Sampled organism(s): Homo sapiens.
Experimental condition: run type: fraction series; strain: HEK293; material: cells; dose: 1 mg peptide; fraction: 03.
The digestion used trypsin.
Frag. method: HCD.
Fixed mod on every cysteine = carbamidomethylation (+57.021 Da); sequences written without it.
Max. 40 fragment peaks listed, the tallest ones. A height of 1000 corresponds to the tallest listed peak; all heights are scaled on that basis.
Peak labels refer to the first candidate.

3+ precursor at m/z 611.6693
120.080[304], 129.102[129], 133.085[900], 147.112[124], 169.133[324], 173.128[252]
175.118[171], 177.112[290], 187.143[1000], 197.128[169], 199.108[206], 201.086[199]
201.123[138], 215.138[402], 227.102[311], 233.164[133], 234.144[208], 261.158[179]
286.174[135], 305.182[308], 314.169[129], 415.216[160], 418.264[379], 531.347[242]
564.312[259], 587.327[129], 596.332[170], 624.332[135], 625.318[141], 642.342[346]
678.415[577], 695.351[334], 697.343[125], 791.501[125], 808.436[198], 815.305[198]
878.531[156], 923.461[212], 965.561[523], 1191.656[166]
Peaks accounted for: imm F 120.080, y(1)-H2O 129.102, y(1) 147.112, a(2) 187.143, b(2)-H2O 197.128, PE-CO internal 199.108, AQ[Deamidated] internal 201.086, y(4)-NH3^2 201.123, b(2) 215.138, PE internal 227.102, LF-CO internal 233.164, y(2) 234.144, LF internal 261.158, b(3) 286.174, y(3) 305.182, LAQ[Deamidated] internal 314.169, b(4) 415.216, y(4) 418.264, y(5) 531.347, y(11)-H2O^2 587.327, y(11)^2 596.332, b(6)-H2O 624.332, b(6)-NH3 625.318, b(6) 642.342, y(6) 678.415, y(7) 791.501, y(8) 878.531, y(9) 965.561, y(11) 1191.656
Match: TLAQ[Deamidated]LNPESSLFIIASK
Estimated confidence: 90%
Could also be: TLAQLN[Deamidated]PESSLFIIASK (10%)
The site of the modification is ambiguous.
PTMs: deamidation on Q4 | Monoisotopic mass: 1831.9931 Da | Mass error: -3.8 ppm | Matched intensity: 69% | Stretches of unproven order: T1-L2, L5-N6, P7-E8